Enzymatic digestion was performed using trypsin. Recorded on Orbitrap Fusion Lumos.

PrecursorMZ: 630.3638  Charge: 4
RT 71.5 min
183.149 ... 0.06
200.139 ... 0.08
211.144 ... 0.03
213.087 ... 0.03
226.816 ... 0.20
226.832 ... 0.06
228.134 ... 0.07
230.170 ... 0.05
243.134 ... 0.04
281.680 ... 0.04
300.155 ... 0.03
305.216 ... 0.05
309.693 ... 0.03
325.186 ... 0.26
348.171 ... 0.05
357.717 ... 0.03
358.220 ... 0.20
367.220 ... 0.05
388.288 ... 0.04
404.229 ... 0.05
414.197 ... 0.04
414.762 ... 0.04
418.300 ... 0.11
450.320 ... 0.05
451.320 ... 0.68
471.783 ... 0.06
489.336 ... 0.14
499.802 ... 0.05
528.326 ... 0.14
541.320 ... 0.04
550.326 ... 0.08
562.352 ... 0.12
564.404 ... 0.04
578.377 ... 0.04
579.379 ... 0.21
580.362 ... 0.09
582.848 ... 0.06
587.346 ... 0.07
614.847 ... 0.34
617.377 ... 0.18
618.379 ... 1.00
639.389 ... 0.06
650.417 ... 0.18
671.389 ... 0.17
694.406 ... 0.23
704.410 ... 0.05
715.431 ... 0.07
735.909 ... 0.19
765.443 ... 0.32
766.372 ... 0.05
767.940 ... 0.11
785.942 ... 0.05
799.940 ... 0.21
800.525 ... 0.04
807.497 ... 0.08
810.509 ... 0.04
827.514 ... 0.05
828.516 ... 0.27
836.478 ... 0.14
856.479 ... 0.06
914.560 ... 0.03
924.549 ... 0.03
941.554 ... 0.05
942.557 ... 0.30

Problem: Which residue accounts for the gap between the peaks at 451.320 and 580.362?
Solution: The gap comes to 129.042. The residue that fits is glutamate (E), residue mass 129.043.

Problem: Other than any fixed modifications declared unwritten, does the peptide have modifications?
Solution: Yep: a TMTpro tag on the N-terminus, oxidation on M1, a TMTpro tag on K2 and a TMTpro tag on K13.

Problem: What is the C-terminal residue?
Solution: K = lysine.

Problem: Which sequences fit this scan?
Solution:
1) (+304.21)-M(+15.99)K(+304.21)NTELEQLINEK(+304.21)	99%

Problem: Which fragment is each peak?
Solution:
| m/z | ion |
|---|---|
| 281.680 | y2-H2O 2+ |
| 305.216 | tag ion |
| 451.320 | y1 |
| 499.802 | b3 2+ |
| 541.320 | b4-H2O 2+ |
| 550.326 | b4 2+ |
| 562.352 | y2-H2O |
| 580.362 | y2 |
| 614.847 | b5 2+ |
| 671.389 | b6 2+ |
| 694.406 | y3 |
| 735.909 | b7 2+ |
| 799.940 | b8 2+ |
| 807.497 | y4 |
| 856.479 | b9 2+ |
Probable second peptide in the scan: (+304.21)-LAEPINLADAQK(+304.21) [z=3] - b2 489.336, y2 579.379, b3 618.379, y3 650.417, b4 715.431, y4 765.443, b5 828.516, y5 836.478, b6 942.557